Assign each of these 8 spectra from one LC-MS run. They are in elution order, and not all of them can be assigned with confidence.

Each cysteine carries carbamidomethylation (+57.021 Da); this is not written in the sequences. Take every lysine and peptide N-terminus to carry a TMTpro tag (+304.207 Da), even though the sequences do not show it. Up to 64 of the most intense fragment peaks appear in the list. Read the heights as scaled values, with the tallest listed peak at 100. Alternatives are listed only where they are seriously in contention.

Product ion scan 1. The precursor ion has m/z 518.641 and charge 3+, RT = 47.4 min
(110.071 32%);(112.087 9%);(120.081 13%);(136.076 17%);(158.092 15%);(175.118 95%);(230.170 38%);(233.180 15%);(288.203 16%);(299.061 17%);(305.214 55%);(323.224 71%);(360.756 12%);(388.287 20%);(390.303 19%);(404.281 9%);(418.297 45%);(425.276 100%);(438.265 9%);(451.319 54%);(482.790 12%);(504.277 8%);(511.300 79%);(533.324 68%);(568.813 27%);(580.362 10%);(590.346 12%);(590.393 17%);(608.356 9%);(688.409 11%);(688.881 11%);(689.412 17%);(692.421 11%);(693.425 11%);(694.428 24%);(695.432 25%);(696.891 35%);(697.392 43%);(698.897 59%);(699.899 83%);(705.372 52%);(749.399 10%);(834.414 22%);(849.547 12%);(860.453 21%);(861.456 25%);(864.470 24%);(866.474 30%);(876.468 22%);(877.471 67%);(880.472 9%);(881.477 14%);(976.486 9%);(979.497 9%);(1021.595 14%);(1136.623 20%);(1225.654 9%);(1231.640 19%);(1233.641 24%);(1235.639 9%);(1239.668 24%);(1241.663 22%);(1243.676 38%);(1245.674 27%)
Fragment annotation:
imm. R-NH3 112.087
y1-NH3+ 158.092
y1+ 175.118
intact tag 305.214
y3++ 360.756
a1+ 390.303
b1+ 418.297
y4++ 425.276
y5++ 482.790
y6++ 511.300
b2+ 533.324
y7++ 568.813
b3+ 590.346
y2-NH3+ 590.393
b4+ 705.372
b5+ 834.414
y4+ 849.547
y6+ 1021.595
y7+ 1136.623
Proposed peptide: LDGN(+0.98)EIKR
Posterior probability: 99%
Next best: none found
Matched intensity: 39%
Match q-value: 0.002
Protein match: Fibromodulin (FMOD, Q06828)

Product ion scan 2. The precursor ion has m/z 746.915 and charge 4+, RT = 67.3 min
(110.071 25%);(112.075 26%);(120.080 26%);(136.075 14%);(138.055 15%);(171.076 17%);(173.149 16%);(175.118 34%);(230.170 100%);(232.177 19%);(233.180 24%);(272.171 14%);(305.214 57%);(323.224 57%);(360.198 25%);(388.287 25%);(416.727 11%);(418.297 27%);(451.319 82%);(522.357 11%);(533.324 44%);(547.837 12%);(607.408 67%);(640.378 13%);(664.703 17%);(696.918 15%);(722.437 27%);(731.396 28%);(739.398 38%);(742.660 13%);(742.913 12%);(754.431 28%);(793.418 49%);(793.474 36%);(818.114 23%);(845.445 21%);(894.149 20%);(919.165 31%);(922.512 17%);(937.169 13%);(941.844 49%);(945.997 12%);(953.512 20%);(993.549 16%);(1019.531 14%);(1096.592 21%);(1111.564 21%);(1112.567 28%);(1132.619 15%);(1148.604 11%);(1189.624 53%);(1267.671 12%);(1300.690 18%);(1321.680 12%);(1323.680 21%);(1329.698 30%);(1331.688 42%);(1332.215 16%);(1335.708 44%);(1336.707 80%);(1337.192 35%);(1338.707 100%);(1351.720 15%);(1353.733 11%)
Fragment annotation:
intact tag 305.214
b1+ 418.297
y1+ 451.319
b2+ 533.324
b4++ 547.837
b6++ 640.378
b12+++ 664.703
b7++ 696.918
y3+ 722.437
b14+++ 731.396
y10++ 739.398
precursor-NH3++++ 742.660
precursor-NH3++++ iso1 742.913
b8++ 754.431
y4+ 793.474
y16+++ 818.114
b17+++ 845.445
y5+ 922.512
y14++ 945.997
y6+ 993.549
b14++ 1096.592
b17++ 1267.671
y9+ 1321.680
Proposed peptide: LDKENALDRAEQAEAE(+14.02)QK
Posterior probability: 90%
Next best: none found
Matched intensity: 32%
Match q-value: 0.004
Protein match: Tropomyosin alpha-3 chain (TPM3, P06753)

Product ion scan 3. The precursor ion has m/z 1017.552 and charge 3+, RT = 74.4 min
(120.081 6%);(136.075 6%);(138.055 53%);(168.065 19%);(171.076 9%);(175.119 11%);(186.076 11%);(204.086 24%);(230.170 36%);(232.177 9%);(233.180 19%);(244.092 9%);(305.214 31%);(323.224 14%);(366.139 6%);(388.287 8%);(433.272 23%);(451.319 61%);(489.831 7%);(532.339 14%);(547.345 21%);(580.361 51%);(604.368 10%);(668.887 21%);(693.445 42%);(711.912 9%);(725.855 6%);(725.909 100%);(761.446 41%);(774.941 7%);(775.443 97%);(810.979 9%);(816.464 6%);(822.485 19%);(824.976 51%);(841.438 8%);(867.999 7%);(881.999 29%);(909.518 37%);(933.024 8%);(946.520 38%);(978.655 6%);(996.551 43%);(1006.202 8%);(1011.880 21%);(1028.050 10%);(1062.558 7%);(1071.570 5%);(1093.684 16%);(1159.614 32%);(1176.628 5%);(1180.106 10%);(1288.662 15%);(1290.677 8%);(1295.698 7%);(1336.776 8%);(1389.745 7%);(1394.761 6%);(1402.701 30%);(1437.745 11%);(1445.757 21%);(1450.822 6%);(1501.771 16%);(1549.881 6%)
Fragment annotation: no assignments
Proposed peptide: no peptide assigned

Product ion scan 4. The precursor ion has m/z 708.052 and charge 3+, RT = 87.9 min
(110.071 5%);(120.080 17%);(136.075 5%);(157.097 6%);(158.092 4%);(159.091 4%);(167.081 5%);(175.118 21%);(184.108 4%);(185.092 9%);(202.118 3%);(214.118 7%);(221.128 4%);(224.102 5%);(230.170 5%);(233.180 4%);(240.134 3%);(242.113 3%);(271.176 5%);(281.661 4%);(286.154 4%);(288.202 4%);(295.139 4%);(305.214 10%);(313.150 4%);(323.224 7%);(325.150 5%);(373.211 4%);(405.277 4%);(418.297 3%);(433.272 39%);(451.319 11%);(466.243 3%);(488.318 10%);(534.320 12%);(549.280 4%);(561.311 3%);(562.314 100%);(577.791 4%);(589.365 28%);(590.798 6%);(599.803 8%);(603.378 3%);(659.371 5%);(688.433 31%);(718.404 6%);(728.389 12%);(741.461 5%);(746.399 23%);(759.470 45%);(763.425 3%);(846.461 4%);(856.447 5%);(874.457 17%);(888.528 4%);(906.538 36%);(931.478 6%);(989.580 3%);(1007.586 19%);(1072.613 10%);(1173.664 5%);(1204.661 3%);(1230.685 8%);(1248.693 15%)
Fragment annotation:
imm. F 120.080
int. PS-CO 157.097
y1-NH3+ 158.092
int. PS-H2O 167.081
y1+ 175.118
int. PS 185.092
int. GTT(-18.01)-H2O 224.102
int. GTT(-18.01) 242.113
y2-NH3+ 271.176
y2+ 288.202
int. PSQ-H2O 295.139
intact tag 305.214
int. PSQ 313.150
a1+ 405.277
b1+ 433.272
y4+ 488.318
a2+ 534.320
b2+ 562.314
y5+ 589.365
b3+ 659.371
y6+ 688.433
a4+ 718.404
b4-H2O+ 728.389
y7-H2O+ 741.461
b4+ 746.399
y7+ 759.470
a5+ 846.461
b5-H2O+ 856.447
b5+ 874.457
y8-H2O+ 888.528
y8+ 906.538
b6+ 931.478
y9-H2O+ 989.580
y9+ 1007.586
y10-H2O+ 1072.613
y11-H2O+ 1173.664
y12-H2O+ 1230.685
y12+ 1248.693
Proposed peptide: QEPSQGTT(-18.01)TFAVTSILR
Posterior probability: 65%
Next best: QEPSQGT(-18.01)TTFAVTSILR, 20%
Protein match: Immunoglobulin heavy constant alpha 1 (IGHA1, P01876)

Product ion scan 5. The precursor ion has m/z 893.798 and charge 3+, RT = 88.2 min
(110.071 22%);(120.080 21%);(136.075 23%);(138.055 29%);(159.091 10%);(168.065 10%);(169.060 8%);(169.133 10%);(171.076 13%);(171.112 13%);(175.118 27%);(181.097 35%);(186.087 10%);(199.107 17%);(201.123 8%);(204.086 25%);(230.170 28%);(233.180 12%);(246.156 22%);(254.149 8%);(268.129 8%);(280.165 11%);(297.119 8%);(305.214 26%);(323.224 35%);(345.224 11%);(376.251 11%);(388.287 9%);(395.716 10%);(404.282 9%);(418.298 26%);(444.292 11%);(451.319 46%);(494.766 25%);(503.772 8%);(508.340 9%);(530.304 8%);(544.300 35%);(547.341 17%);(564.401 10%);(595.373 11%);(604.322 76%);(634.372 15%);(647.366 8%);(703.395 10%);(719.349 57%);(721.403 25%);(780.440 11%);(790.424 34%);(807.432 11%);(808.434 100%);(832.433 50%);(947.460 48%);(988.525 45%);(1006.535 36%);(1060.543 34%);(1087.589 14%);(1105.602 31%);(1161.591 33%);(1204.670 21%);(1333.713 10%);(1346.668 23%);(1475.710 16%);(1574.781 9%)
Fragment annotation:
int. VA 171.112
y1+ 175.118
int. PT-H2O 181.097
int. GQ 186.087
int. PT 199.107
int. TV 201.123
y2+ 246.156
intact tag 305.214
y3+ 345.224
b1+ 418.298
y4+ 444.292
b2+ 547.341
y5+ 604.322
b3+ 634.372
b4-H2O+ 703.395
y6+ 719.349
b4+ 721.403
a5+ 780.440
b5-H2O+ 790.424
b5+ 808.434
y7+ 832.433
y8+ 947.460
b7-H2O+ 988.525
b7+ 1006.535
y9+ 1060.543
b8-H2O+ 1087.589
b8+ 1105.602
y10+ 1161.591
b9+ 1204.670
b10+ 1333.713
y12+ 1346.668
y13+ 1475.710
y14+ 1574.781
Proposed peptide: IESSSPTVVEGQTLDLN(+0.98)CVVAR
Posterior probability: 99%
Next best: none found
Matched intensity: 65%
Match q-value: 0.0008
Protein match: Basement membrane-specific heparan sulfate proteoglycan core protein (HSPG2, P98160)

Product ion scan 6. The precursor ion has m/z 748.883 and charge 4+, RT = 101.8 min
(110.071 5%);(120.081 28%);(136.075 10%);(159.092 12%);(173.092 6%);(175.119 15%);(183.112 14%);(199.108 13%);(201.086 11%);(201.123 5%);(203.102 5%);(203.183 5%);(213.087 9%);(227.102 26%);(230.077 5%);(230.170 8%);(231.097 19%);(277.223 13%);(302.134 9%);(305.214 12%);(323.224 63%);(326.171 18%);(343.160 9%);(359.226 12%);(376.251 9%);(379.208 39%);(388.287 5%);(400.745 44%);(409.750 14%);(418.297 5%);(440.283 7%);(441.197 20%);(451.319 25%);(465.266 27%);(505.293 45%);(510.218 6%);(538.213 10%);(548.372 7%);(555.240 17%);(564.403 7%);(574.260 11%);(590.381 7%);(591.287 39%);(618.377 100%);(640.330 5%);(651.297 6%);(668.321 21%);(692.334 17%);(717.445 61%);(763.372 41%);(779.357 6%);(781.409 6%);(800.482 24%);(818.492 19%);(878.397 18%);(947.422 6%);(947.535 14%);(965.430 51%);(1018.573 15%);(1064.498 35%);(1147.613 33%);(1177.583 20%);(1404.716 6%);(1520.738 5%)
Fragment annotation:
imm. F 120.081
int. AT 173.092
y1+ 175.119
int. VT-H2O 183.112
int. TP 199.108
int. EA 201.086
int. VT 201.123
int. TE-CO 203.102
int. PD 213.087
int. EP 227.102
int. DN 230.077
int. TE 231.097
int. TEA 302.134
intact tag 305.214
int. PEV 326.171
int. DNL 343.160
b1+ 376.251
y3+ 379.208
int. NLLV 440.283
int. PEVD 441.197
b2+ 505.293
int. PEVDN 555.240
y5-NH3+ 574.260
a3+ 590.381
y5+ 591.287
b3+ 618.377
int. PEVDNL 668.321
y6+ 692.334
b4+ 717.445
y7+ 763.372
b5-H2O+ 800.482
b5+ 818.492
y8+ 878.397
y9-H2O+ 947.422
b6+ 947.535
y9+ 965.430
b7+ 1018.573
y10+ 1064.498
b8+ 1147.613
y11+ 1177.583
y13+ 1404.716
Proposed peptide: AEIVTEAEPEVDNLLVSDATPDGFR picked at isotope +1
Posterior probability: 99%
Next best: none found
Matched intensity: 74%
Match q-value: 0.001
Protein match: Tenascin (TNC, P24821)

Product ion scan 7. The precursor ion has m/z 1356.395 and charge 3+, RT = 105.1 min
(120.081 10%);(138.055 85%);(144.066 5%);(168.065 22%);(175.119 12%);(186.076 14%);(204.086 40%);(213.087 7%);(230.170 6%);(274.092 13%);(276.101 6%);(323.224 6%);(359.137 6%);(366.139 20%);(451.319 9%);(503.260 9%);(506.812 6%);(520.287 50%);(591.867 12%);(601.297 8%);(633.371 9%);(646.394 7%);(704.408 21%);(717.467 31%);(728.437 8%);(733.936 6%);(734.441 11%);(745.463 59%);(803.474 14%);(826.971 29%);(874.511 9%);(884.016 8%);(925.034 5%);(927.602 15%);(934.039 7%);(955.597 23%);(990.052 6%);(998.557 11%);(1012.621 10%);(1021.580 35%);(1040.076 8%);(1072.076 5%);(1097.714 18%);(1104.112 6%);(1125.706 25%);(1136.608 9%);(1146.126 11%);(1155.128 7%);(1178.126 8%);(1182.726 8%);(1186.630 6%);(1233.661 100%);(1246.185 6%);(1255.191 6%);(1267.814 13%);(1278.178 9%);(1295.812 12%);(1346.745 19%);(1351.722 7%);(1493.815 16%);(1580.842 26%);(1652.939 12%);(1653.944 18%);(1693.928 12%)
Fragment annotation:
imm. F 120.081
y1+ 175.119
int. PD 213.087
int. M(+15.99)Q 276.101
y4-NH3+ 503.260
b8++ 506.812
y4+ 520.287
b10++ 591.867
int. PDFAVA 601.297
y5+ 633.371
b4+ 646.394
y6+ 704.408
a5+ 717.467
b5-NH3+ 728.437
b13++ 733.936
b13++ iso1 734.441
b5+ 745.463
y7+ 803.474
b15++ 826.971
y8+ 874.511
b17-H2O++ 925.034
a7+ 927.602
b17++ 934.039
b7+ 955.597
b18-NH3++ 990.052
b18++ 998.557
b8+ 1012.621
y9+ 1021.580
b19++ 1072.076
a9+ 1097.714
b9+ 1125.706
y10+ 1136.608
b21-NH3++ 1178.126
b10+ 1182.726
b21++ 1186.630
y11+ 1233.661
a11+ 1267.814
b23-NH3++ 1278.178
b11+ 1295.812
y12+ 1346.745
y13+ 1493.815
y14+ 1580.842
b15+ 1652.939
b15+ iso1 1653.944
y15+ 1693.928
Proposed peptide: RGGAVPIGIGIGNADITEM(+15.99)QTISFIPDFAVAIPTFR picked at isotope +2
Posterior probability: 99%
Next best: none found
Matched intensity: 72%
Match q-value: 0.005
Protein match: Collagen alpha-3(VI) chain (COL6A3, P12111)

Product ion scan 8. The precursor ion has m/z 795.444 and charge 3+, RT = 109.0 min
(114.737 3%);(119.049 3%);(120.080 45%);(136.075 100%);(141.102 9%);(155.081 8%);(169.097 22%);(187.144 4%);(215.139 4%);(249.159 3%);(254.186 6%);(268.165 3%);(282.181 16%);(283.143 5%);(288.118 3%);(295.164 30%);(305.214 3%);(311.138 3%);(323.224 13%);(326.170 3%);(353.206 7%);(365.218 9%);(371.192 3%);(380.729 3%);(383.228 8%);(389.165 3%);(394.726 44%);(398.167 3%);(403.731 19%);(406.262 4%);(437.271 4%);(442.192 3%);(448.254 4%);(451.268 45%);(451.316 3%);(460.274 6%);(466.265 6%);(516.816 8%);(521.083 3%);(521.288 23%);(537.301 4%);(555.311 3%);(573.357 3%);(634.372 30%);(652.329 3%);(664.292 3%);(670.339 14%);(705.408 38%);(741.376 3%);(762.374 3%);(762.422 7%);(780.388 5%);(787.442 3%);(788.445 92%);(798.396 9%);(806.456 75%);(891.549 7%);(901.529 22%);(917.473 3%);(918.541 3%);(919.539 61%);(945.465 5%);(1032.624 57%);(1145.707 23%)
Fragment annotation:
imm. F 120.080
imm. Y 136.075
int. PA-CO 141.102
int. PA 169.097
int. TL-CO 187.144
int. TL 215.139
int. IPA 282.181
int. FY-CO 283.143
int. TAD 288.118
y2+ 295.164
intact tag 305.214
int. FY 311.138
int. PAIT 383.228
int. TTAD 389.165
b1+ 406.262
b2+ 521.288
int. PAITTA 555.311
b3+ 634.372
b4+ 705.408
b5-H2O+ 788.445
b5+ 806.456
a6+ 891.549
b6-H2O+ 901.529
b6+ 919.539
b7+ 1032.624
b8+ 1145.707
Proposed peptide: TDIATLLIPAITTADAGFYL
Posterior probability: 90%
Next best: none found
Matched intensity: 71%
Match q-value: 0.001
Protein match: Basement membrane-specific heparan sulfate proteoglycan core protein (HSPG2, P98160)

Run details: Sample source (organism): Homo sapiens. The peptides come from proteins digested with trypsin. Fragment spectra were generated by HCD and measured on Orbitrap Exploris 480.